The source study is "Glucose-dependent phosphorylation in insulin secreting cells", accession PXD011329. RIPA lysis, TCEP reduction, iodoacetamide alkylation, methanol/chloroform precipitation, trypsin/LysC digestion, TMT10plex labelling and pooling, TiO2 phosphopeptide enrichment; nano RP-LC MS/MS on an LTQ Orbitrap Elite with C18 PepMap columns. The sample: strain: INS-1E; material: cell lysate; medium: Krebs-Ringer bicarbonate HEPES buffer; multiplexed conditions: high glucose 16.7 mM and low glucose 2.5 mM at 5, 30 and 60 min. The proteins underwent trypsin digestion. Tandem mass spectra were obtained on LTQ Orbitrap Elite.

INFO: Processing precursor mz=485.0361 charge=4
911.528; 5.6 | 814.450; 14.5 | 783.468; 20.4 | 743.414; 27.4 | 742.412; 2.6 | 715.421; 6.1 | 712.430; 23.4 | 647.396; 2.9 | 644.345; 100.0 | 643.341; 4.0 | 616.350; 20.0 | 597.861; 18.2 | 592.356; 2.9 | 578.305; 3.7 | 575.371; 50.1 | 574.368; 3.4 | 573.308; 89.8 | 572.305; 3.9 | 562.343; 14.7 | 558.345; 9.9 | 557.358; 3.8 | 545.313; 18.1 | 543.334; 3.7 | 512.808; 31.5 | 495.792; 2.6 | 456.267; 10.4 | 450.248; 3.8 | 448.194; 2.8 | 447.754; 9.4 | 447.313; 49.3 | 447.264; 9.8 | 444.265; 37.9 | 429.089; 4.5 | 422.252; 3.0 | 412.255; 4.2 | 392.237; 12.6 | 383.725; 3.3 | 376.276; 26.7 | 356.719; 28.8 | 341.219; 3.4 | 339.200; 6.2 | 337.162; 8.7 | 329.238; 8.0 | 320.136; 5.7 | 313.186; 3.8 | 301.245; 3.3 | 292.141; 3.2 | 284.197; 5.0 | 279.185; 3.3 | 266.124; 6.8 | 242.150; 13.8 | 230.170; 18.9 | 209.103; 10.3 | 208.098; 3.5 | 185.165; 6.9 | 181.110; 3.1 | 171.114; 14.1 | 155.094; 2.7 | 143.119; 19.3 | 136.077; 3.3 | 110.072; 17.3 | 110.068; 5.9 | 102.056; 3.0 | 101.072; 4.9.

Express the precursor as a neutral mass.
That works out to 1936.115 Da: (m/z − 1.00728) × 4.

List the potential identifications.
[TMT6plex]-VDEAVAVLQAHQAK[TMT6plex]
Reliability: 0.99
Close rivals: none in contention

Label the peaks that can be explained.
644.345 is b4, 573.308 is b3, 575.371 is y3, 447.313 is y2, 444.265 is b2, 512.808 is y7++, 356.719 is y4++, 743.414 is b5, 376.276 is y1, 712.430 is y4, 783.468 is y5, 616.350 is a4, 143.119 is internal AV-CO, 230.170 is cleaved tag, 597.861 is y9++, 545.313 is a3, 110.072 is imm(H), 562.343 is y8++, 814.450 is b6, 171.114 is internal AV, 242.150 is internal LQ, 392.237 is y5++, 456.267 is y6++, 209.103 is internal AH, 558.345 is y3-NH3, 447.754 is y6-NH3++, 337.162 is internal QAH, 329.238 is b1, 266.124 is internal HQ, 715.421 is a5, 911.528 is y6, 284.197 is internal AVL, 101.072 is imm(Q), 412.255 is internal AVLQ, 450.248 is internal LQAH, 313.186 is internal LQA, 557.358 is y3-H2O, 341.219 is internal VLQ, 383.725 is y5-NH3++, 301.245 is a1, 181.110 is internal AH-CO, 102.056 is imm(E), 647.396 is y10++

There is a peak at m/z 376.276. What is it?
The ion y1 accounts for m/z 376.276: the last residue (K), charge 1+.

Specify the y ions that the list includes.
y1, y2, y3, y4, y5, y6, y7, y8, y9 and y10.